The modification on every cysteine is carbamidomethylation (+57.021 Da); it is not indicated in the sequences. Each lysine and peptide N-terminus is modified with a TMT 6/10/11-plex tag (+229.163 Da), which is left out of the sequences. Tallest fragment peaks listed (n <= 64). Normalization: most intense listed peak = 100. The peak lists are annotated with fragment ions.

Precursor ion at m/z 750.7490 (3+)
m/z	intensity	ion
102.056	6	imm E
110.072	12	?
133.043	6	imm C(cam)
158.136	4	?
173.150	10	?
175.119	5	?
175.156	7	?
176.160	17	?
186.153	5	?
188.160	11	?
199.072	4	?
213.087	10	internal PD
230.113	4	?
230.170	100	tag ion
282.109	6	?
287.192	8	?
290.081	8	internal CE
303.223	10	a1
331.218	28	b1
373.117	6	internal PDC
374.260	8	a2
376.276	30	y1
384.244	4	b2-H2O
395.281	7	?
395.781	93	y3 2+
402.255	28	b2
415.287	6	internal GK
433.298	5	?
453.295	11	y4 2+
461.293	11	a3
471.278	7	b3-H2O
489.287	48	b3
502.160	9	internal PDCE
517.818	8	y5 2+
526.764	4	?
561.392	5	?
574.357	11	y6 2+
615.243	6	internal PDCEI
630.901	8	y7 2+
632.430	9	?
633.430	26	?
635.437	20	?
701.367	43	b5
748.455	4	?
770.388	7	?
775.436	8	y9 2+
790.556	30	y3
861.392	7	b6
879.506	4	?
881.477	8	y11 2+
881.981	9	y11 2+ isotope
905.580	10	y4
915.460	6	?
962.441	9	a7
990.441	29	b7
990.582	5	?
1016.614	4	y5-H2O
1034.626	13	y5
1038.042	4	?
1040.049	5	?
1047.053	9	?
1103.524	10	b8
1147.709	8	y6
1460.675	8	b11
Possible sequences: {"TASPDCEIIEDGKK": "high, 98%"}
PTMs: only the fixed ones | Monoisotopic mass: 2249.2182 Da | Mass error: +3.1 ppm | Share of listed intensity explained: 76% | Backbone bonds with an ion: 11 of 13 | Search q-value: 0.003 | Protein's organism: Mus musculus | Precursor neutral mass: 2249.225 Da | Residues the ladder does not order: P4-D5, G12-K13

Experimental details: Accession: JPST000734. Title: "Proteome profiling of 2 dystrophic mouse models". Biological source: Mus musculus. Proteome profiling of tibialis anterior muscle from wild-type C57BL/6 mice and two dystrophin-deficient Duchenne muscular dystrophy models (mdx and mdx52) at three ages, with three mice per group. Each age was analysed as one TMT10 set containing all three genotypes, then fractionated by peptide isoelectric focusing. Experimental condition: strain: C57BL/6 background; material: tibialis anterior muscle; health: mixed: healthy and Duchenne muscular dystrophy models; multiplexed genotypes: wild type, mdx, mdx52 (3 mice each); fraction: IEF fraction 40. Cleaved with trypsin. Instrument = Q Exactive; fragmentation = HCD.